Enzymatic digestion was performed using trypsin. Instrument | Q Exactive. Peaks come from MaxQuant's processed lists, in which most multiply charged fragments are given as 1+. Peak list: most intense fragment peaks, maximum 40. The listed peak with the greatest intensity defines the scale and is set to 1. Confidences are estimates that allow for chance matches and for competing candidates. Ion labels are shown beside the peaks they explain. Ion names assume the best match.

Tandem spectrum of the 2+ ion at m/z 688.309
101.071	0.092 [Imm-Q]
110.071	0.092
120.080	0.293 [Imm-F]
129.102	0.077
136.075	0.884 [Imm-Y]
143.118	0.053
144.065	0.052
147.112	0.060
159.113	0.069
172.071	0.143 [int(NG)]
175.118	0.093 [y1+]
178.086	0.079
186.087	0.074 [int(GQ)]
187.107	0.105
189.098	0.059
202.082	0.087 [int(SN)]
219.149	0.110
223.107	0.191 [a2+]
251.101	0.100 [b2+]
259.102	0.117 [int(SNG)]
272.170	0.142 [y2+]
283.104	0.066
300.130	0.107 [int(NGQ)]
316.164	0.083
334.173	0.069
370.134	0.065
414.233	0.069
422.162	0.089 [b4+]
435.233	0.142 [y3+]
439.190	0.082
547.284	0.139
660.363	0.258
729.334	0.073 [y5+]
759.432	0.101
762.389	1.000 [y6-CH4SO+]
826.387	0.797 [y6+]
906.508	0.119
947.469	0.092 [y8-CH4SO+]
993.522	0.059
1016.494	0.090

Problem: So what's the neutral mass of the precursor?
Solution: It comes to 1374.603 Da, via (m/z − 1.00728) × 2.

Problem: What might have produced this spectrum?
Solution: YSNGQPFM(+15.99)YPR [high, 99%]